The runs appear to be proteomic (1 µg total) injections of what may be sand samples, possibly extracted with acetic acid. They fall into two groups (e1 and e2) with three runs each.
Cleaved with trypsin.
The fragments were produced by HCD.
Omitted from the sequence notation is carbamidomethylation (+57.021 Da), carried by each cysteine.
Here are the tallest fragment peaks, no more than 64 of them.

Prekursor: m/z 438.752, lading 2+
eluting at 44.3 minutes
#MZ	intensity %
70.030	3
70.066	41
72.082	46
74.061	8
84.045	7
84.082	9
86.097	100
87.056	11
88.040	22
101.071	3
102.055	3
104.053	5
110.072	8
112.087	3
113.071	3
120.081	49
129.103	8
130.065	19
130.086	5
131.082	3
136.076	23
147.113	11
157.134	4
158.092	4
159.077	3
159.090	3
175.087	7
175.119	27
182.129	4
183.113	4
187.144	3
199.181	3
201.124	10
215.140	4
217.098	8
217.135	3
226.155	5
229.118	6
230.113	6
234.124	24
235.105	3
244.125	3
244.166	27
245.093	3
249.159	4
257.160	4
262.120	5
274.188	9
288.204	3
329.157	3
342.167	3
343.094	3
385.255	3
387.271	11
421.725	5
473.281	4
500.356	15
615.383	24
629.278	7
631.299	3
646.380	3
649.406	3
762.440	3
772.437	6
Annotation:
175.119,y1
274.188,y2
387.271,y3
500.356,y4
615.383,y5
262.120,b2
158.092,y1-NH3
257.160,y2-NH3
245.093,b2-NH3
87.056,a1
234.124,a2
201.124,internal DL-CO
229.118,internal DL
72.082,imm. V
86.097,imm. L/I
88.040,imm. D
112.087,imm. R-NH3
120.081,imm. F
Suggested sequence: NFDLIVR (almost certain)
Mods: none | Formula: C40H65N11O11 | Share of listed intensity explained: 55% | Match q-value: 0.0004 | Neutral mass: 875.489 Da | Residues whose order the peaks leave open: N1-F2